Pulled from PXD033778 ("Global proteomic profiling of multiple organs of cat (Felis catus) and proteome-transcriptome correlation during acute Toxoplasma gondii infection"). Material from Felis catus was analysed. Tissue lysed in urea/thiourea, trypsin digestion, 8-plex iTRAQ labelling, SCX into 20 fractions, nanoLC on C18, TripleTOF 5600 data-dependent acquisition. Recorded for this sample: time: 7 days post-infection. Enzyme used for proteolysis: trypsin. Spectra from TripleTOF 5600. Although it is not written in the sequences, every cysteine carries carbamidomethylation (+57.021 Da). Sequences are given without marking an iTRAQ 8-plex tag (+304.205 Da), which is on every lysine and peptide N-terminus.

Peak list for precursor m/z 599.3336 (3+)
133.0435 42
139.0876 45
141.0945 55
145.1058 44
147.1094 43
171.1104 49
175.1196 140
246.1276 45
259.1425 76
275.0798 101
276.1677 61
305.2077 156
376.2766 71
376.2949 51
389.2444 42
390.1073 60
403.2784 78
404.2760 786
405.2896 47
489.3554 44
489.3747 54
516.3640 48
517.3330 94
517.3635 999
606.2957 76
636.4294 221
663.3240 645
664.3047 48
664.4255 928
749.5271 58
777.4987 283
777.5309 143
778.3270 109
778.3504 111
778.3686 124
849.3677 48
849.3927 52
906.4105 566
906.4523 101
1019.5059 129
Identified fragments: {"Imm-C(cam)": 133.04, "y1": 175.12, "y2-NH3": 259.14, "internal GGC": 275.08, "y2": 276.17, "y3": 389.24, "internal DGGC": 390.11, "b1": 404.28, "a2": 489.37, "b2": 517.36, "y5": 606.30, "a3": 636.43, "y6": 663.32, "b3": 664.43, "a4": 749.53, "b4": 777.53, "y7": 778.35, "y8": 849.39, "y9": 906.41, "y10": 1019.51}
Candidate: VLFLLGADGGCITR (very strong, 99%)
Chemical formula: C73[13C]7H134N21[15N]O22S; Theoretical neutral mass: 1794.9969 Da; Precursor mass error: -10.0 ppm; Matched intensity: 77%; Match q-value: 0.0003; From protein: NADH-ubiquinone oxidoreductase 75 kDa subunit, mitochondrial (NDUFS1, A0ABI7ZB33); Location: 508-521; Species: Felis catus; Stretches of unproven order: G10-C11